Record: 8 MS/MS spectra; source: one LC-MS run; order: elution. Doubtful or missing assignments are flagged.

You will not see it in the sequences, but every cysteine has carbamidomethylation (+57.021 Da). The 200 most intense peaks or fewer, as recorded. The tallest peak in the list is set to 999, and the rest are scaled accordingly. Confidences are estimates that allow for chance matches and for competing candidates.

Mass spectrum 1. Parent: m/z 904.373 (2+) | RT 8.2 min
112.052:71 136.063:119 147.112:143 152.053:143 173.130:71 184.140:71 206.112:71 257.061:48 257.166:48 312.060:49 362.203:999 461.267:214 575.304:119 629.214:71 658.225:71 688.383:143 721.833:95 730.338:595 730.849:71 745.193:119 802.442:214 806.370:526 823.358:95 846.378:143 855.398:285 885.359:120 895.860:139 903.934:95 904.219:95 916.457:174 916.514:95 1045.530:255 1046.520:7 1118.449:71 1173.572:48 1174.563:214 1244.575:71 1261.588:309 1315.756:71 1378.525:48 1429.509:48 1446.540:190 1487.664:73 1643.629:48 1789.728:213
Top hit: YSS[+79.9663]ESEENNLNVSQK
Posterior probability: 45%
Competing matches: YS[+79.9663]SESEENNLNVSQK [35%]; Y[+79.9663]SSESEENNLNVSQK [20%]
Precursor neutral mass: 1806.731 Da
Annotation under the best match:
m/z 147.112: y1
m/z 362.203: y3
m/z 461.267: y4
m/z 575.304: y5
m/z 688.383: y6
m/z 730.338: y13-H3PO4^2
m/z 745.193: b6-H2O
m/z 802.442: y7
m/z 855.398: p-H3PO4^2
m/z 895.860: p-NH3^2
m/z 1045.530: y9
m/z 1174.563: y10
m/z 1244.575: y11-NH3
m/z 1261.588: y11
m/z 1429.509: b12-NH3
m/z 1446.540: b12
m/z 1643.629: b14-H2O

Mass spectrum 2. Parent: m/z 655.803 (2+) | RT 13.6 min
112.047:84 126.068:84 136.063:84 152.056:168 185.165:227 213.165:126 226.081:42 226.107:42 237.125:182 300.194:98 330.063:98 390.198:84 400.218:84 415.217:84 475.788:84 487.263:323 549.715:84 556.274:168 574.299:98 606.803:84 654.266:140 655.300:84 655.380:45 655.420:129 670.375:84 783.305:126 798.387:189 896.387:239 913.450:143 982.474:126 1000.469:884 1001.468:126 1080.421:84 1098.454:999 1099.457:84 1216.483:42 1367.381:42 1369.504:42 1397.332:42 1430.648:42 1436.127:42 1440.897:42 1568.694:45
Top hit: IVSDLES[+79.9663]PTNR
Posterior probability: 99%
Competing matches: none in contention
Precursor neutral mass: 1309.591 Da
Annotation:
m/z 185.165: a2
m/z 300.194: b3
m/z 415.217: b4
m/z 487.263: y4
m/z 556.274: y5-H3PO4
m/z 606.803: p-H3PO4^2
m/z 783.305: y6
m/z 896.387: y7
m/z 913.450: y8-H3PO4
m/z 1000.469: y9-H3PO4
m/z 1001.468: y9-H3PO4 iso1
m/z 1080.421: y9-H2O
m/z 1098.454: y9
m/z 1099.457: y9 iso1

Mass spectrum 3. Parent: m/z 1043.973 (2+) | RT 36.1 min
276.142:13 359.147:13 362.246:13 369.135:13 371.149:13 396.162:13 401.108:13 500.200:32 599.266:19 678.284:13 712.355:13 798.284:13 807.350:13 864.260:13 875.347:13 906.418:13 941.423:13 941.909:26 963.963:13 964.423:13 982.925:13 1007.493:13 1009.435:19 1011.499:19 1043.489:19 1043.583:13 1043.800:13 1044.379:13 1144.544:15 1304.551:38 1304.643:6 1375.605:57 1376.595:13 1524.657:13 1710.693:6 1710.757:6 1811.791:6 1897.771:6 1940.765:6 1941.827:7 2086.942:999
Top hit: [+42.0106]-AAEGEVIACHTVEDWTEK
Posterior probability: 90%
Competing matches: none in contention
Precursor neutral mass: 2085.931 Da
Annotation:
m/z 371.149: b4
m/z 500.200: b5
m/z 599.266: b6
m/z 712.355: b7
m/z 807.350: y6
m/z 906.418: y7
m/z 1144.544: y9
m/z 1304.551: y10
m/z 1375.605: y11
m/z 1524.657: b14
m/z 1710.757: b15
m/z 1811.791: b16
m/z 2086.942: p

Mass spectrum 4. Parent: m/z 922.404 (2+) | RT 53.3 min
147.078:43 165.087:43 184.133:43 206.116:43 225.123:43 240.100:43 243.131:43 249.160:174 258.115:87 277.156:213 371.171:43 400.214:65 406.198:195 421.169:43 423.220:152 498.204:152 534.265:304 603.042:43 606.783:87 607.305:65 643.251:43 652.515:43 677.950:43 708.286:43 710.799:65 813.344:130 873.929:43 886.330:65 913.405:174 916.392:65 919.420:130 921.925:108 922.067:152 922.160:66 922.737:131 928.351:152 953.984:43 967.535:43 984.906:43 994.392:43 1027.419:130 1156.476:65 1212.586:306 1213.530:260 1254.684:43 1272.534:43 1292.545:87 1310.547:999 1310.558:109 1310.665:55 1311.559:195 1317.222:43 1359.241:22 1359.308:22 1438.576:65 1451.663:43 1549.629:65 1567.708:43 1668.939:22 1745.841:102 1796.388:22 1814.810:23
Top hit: LYEQPGEVDSLDSPS[+79.9663]K
Posterior probability: 50%
Competing matches: LYEQPGEVDSLDS[+79.9663]PSK [45%]
Precursor neutral mass: 1842.793 Da
Annotation under the best match:
m/z 249.160: a2
m/z 277.156: b2
m/z 400.214: y4-H3PO4
m/z 406.198: b3
m/z 498.204: y4
m/z 534.265: b4
m/z 606.783: y12-H3PO4^2
m/z 708.286: y6-H2O
m/z 710.799: y13-H2O^2
m/z 813.344: y7
m/z 913.405: p-H2O^2
m/z 928.351: y8
m/z 1027.419: y9
m/z 1156.476: y10
m/z 1212.586: y12-H3PO4
m/z 1292.545: y12-H2O
m/z 1310.547: y12
m/z 1311.559: y12 iso1
m/z 1549.629: y14-H2O

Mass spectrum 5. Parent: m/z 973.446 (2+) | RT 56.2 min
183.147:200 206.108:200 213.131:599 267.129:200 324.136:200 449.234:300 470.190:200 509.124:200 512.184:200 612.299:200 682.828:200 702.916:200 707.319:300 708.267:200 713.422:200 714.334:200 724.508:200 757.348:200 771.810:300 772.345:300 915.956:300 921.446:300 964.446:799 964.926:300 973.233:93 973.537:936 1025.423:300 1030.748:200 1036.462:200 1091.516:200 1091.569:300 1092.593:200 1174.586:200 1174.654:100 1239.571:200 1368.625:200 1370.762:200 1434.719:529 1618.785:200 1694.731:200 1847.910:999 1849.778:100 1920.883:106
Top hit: TKDS[+79.9663]PVM[+15.9949]GLLTEENTSK
Posterior probability: 80%
Competing matches: T[+79.9663]KDSPVM[+15.9949]GLLTEENTSK [10%]
Precursor neutral mass: 1944.877 Da
Annotation under the best match:
m/z 449.234: y4
m/z 512.184: b4
m/z 707.319: y6
m/z 757.348: b7-H3PO4
m/z 921.446: y8
m/z 964.446: p-H2O^2
m/z 964.926: p-NH3^2
m/z 1025.423: b9
m/z 1091.569: y10
m/z 1239.571: b11
m/z 1368.625: b12
m/z 1434.719: y13
m/z 1618.785: y15-H3PO4
m/z 1694.731: b15-H2O

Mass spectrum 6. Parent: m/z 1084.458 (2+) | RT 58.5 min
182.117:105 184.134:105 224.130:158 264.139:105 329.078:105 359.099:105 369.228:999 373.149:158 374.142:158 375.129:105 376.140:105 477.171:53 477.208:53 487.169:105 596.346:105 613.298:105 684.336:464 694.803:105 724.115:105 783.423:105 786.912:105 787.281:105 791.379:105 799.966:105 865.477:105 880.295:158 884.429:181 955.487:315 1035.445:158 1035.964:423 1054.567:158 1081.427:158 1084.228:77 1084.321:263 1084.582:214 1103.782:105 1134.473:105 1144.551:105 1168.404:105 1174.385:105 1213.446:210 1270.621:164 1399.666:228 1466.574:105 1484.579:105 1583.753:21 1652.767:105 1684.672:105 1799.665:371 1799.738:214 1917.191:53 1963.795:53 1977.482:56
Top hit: SESNS[+79.9663]PSEDTVATVAEDPPR
Posterior probability: 65%
Competing matches: S[+79.9663]ESNSPSEDTVATVAEDPPR [25%]
Precursor neutral mass: 2166.901 Da
Annotation under the best match:
m/z 369.228: y3
m/z 487.169: b5-H3PO4
m/z 613.298: y5
m/z 684.336: y6
m/z 955.487: y9
m/z 1054.567: y10
m/z 1213.446: b11
m/z 1270.621: y12
m/z 1399.666: y13
m/z 1466.574: b14-H2O
m/z 1484.579: b14
m/z 1583.753: y15
m/z 1652.767: y16-H3PO4
m/z 1684.672: b16
m/z 1799.665: b17

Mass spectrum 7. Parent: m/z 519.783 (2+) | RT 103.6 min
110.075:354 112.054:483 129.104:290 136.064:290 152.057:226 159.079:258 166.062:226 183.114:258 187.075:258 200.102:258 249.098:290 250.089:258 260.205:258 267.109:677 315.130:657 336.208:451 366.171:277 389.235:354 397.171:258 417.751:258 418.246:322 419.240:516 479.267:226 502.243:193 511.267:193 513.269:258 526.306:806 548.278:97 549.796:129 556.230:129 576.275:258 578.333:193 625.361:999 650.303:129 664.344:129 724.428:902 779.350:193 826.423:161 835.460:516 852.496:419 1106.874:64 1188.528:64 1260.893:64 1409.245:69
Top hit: DAQVVHELK
Posterior probability: 99%
Competing matches: none in contention
Precursor neutral mass: 1037.551 Da
Annotation:
m/z 129.104: y1-H2O
m/z 159.079: a2
m/z 200.102: int. AQ
m/z 249.098: int. HE-H2O
m/z 267.109: int. HE
m/z 315.130: b3
m/z 389.235: y3
m/z 397.171: b4-NH3
m/z 417.751: y7-H2O^2
m/z 511.267: p-NH3^2
m/z 513.269: b5
m/z 526.306: y4
m/z 625.361: y5
m/z 724.428: y6
m/z 835.460: y7-NH3
m/z 852.496: y7

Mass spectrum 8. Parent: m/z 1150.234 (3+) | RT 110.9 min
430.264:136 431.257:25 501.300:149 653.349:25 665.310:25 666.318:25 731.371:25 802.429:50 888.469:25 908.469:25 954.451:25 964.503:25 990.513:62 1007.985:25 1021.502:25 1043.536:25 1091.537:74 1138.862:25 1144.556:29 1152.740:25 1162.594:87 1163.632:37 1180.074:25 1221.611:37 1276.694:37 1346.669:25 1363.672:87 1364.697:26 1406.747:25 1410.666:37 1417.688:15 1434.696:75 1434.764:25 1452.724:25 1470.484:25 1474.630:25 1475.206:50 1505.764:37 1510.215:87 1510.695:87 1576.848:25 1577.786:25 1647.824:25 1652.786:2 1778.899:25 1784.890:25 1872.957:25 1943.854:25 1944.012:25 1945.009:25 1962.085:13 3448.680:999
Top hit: GKPLEQAPLASSSS[+79.9663]APSLAAAASNATSTATEAPSVK
Posterior probability: 25%
Competing matches: GKPLEQAPLASSS[+79.9663]SAPSLAAAASNATSTATEAPSVK [15%]; GKPLEQAPLASS[+79.9663]SSAPSLAAAASNATSTATEAPSVK [15%]; GKPLEQAPLAS[+79.9663]SSSAPSLAAAASNATSTATEAPSVK [15%]; anything else [30%]
Precursor neutral mass: 3447.680 Da
Annotation under the best match:
m/z 430.264: y4
m/z 501.300: y5
m/z 653.349: b6
m/z 802.429: y8
m/z 964.503: y21-NH3^2
m/z 990.513: y10
m/z 1007.985: b21^2
m/z 1091.537: y11
m/z 1144.556: p-NH3^3
m/z 1162.594: y12
m/z 1346.669: y14-NH3
m/z 1363.672: y14
m/z 1406.747: b15-H3PO4
m/z 1417.688: y15-NH3
m/z 1434.696: y15
m/z 1505.764: y16
m/z 1510.215: b32^2
m/z 1647.824: y18
m/z 3448.680: p

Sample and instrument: Sample origin: Arabidopsis thaliana. Phosphopeptide-enriched protein digests from Arabidopsis plants analysed by LC-MS/MS on a TripleTOF 5600. The peptides come from proteins digested with trypsin. Source instrument: TripleTOF 5600.